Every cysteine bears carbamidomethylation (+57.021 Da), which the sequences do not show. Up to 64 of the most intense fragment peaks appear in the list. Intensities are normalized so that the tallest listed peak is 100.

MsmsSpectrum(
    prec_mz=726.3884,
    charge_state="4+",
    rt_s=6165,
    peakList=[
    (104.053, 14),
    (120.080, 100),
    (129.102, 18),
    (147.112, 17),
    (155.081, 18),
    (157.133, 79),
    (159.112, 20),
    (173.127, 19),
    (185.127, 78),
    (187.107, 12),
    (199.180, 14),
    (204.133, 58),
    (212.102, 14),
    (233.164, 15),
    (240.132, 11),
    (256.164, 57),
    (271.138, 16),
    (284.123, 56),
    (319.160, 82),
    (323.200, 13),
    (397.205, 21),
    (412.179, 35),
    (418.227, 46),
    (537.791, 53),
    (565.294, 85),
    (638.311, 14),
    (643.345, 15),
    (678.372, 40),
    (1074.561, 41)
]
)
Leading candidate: ALAAGASTAMLGSLLAGTAEAPGELIFVN(+0.98)GK (0.90)
Calculated monoisotopic mass: 2901.5158 Da | Cleavages seen: 9 of 30 | Measured neutral mass: 2901.524 Da
Labelled peaks: 104.053: immonium M; 120.080: immonium F; 129.102: y1-H2O; 147.112: y1; 155.081: int. PG; 157.133: a2; 185.127: b2; 187.107: y2-NH3; 204.133: y2; 256.164: b3; 271.138: int. AAGA; 284.123: int. PGE; 319.160: y3; 397.205: int. PGEL; 418.227: y4; 537.791: y10 2+; 565.294: y5; 678.372: y6

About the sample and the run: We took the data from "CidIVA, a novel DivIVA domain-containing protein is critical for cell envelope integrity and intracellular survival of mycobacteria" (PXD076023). Recorded for this sample: organism: Mycobacterium smegmatis; material: cell lysate immunoprecipitate; treatment: anti-FLAG pull-down; time: 12 h growth. Protein cleavage by trypsin. Precursors were fragmented using HCD; instrument: orbitrap.